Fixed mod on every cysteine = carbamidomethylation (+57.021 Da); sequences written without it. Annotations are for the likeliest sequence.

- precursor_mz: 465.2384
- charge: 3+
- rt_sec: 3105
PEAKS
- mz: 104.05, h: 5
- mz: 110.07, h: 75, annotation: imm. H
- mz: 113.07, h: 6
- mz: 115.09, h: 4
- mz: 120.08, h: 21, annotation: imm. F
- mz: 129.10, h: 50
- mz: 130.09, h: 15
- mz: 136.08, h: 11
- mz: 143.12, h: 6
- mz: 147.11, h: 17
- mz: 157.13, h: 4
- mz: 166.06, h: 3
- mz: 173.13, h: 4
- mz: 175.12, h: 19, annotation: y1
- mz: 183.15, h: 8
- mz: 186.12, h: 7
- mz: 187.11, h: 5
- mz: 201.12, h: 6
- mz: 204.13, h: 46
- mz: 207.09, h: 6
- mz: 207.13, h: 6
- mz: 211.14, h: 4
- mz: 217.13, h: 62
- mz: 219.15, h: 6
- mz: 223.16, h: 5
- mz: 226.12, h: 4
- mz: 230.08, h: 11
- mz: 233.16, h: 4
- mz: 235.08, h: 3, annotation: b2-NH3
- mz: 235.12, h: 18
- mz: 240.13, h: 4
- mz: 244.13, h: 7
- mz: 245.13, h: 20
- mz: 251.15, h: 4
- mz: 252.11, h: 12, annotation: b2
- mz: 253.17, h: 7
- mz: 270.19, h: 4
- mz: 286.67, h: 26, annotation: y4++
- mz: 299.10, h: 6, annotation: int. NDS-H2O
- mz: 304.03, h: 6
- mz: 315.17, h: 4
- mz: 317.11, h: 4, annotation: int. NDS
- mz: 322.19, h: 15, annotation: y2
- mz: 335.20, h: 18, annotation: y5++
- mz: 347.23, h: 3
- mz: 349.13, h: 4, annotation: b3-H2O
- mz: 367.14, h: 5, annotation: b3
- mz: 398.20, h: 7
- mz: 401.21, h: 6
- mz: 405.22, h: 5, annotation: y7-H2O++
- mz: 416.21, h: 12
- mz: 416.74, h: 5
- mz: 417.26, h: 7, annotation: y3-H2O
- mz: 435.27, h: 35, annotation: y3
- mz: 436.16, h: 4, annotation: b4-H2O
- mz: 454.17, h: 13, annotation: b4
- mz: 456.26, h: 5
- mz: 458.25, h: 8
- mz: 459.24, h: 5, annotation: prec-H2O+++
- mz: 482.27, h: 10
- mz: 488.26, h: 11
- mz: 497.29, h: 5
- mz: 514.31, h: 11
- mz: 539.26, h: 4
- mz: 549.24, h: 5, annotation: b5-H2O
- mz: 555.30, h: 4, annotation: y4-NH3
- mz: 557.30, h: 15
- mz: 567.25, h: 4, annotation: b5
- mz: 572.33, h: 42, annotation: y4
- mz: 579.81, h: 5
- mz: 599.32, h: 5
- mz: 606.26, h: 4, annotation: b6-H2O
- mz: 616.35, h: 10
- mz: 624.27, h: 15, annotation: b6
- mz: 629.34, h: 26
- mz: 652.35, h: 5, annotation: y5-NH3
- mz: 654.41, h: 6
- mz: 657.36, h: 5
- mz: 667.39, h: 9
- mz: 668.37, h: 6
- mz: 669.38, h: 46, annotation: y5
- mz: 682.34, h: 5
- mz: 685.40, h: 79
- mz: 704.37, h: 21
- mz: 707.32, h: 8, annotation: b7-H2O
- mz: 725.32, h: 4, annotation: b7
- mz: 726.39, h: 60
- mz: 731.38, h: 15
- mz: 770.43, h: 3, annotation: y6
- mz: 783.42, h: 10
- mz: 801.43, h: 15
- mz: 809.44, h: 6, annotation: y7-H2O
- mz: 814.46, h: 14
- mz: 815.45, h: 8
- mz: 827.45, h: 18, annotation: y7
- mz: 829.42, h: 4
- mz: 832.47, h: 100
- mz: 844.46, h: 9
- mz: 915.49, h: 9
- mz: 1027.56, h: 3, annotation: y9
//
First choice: HNDSLGTPHIFR
Confidence: very strong
Modified residues: none
Chemical formula: C61H92N20O18
Calculated monoisotopic mass: 1392.6898 Da
Mass error: +2.5 ppm
Bond coverage: 10 of 11
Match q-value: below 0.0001
Organism: Helicobacter cinaedi
Observed mass: 1392.693 Da
Order taken from the database: H1-N2

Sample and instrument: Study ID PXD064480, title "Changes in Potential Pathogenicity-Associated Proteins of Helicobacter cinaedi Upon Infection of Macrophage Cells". The origin of the sample is Helicobacter cinaedi CCUG 18818 = ATCC BAA-847. Cleaved with trypsin. Instrument = Q Exactive HF.